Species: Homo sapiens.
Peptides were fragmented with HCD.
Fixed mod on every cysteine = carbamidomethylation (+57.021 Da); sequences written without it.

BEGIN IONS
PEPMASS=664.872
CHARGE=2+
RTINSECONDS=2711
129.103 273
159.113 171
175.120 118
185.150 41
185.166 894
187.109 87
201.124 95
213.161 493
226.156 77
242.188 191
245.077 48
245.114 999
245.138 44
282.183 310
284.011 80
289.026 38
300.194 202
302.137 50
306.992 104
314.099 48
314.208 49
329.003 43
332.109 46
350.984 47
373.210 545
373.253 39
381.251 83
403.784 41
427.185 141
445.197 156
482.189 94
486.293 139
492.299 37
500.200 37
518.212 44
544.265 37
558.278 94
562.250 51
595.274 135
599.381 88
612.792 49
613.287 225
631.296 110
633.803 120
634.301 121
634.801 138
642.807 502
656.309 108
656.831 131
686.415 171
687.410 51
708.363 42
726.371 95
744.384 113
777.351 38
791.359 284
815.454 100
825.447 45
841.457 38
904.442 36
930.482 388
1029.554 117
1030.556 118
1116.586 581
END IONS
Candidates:
* VLSVDESIIKPE: 99%
Modified residues: none; Elemental formula: C59H101N13O21; Theoretical neutral mass: 1327.7235 Da; Protein match: Anoctamin-6 (ANO6, Q4KMQ2); Location: 167-178; Measured neutral mass: 1327.729 Da; Residues whose order the peaks leave open: V1-L2, P11-E12
Fragment annotation: SV-CO internal 159.113 | a2+ 185.166 | SV internal 187.109 | LS internal 201.124 | b2+ 213.161 | KP internal 226.156 | IK internal 242.188 | DE internal 245.077 | y2+ 245.114 | b3-H2O+ 282.183 | b3+ 300.194 | SVD internal 302.137 | DES-H2O internal 314.099 | SII internal 314.208 | DES internal 332.109 | y3+ 373.210 | b4-H2O+ 381.251 | DESI internal 445.197 | y4+ 486.293 | y5+ 599.381 | y6+ 686.415 | y7+ 815.454 | b8-H2O+ 825.447 | y8+ 930.482 | y9+ 1029.554 | y9+ isotope 1030.556 | y10+ 1116.586